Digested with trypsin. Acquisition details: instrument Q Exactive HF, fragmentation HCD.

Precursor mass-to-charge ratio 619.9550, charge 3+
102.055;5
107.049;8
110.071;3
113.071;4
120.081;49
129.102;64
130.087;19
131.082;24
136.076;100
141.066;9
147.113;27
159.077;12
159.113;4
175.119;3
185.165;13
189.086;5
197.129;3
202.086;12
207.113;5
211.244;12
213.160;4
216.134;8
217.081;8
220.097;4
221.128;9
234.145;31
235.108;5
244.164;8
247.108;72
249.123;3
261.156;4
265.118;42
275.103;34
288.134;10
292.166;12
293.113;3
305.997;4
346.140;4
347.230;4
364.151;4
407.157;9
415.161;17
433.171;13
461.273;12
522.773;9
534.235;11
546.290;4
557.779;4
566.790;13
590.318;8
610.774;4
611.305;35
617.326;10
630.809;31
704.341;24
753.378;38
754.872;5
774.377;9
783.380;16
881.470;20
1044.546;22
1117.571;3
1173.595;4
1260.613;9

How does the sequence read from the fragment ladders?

The precursor is at m/z 619.9550, its charge is 3+, and its neutral mass is 1856.843 Da.

y series, reading in from the C-terminus, initial value water plus a proton (19.018):
y1 147.113: +128.095 = K
y2 234.145: +87.032 = S
y3 347.230: +113.085 = L/I
y4 461.273: +114.043 = N
y5 590.318: +129.045 = E
y6 753.378: +163.060 = Y
y7 881.470: +128.092 = K
y8 1044.546: +163.076 = Y
y9 1173.595: +129.049 = E
y10 1260.613: +87.018 = S
Delta (MH+ - last y): 597.24 = a gap that this step does not resolve

Reading, N- to C-terminus: {597.24}SEYKYENLSK (unresolved stretches are given as masses). L = Leu or Ile.

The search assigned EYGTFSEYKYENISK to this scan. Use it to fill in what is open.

- EYGTF: calculated 597.243, observed 597.24
Total: 1856.847 Da calculated, 1856.843 Da from the precursor.

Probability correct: 99%
Peak annotations: 147.113 = y1, 234.145 = y2, 347.230 = y3, 461.273 = y4, 590.318 = y5, 753.378 = y6, 881.470 = y7, 1044.546 = y8, 522.773 = y8++, 1173.595 = y9, 1260.613 = y10, 630.809 = y10++, 704.341 = y11++, 754.872 = y12++, 783.380 = y13++, 293.113 = b2, 129.102 = y1-H2O, 130.087 = y1-NH3, 216.134 = y2-H2O, 774.377 = y13-H2O++, 275.103 = b2-H2O, 433.171 = b4-H2O, 102.055 = a1, 265.118 = a2, 131.082 = int. GT-CO, 141.066 = int. GT-H2O, 159.077 = int. GT, 189.086 = int. SE-CO, 207.113 = int. FS-CO, 217.081 = int. SE, 221.128 = int. TF-CO, 235.108 = int. FS, 249.123 = int. TF, 292.166 = int. YK, 346.140 = int. FSE-H2O, 364.151 = int. FSE, 407.157 = int. YEN, 120.081 = Imm-F, 136.076 = Imm-Y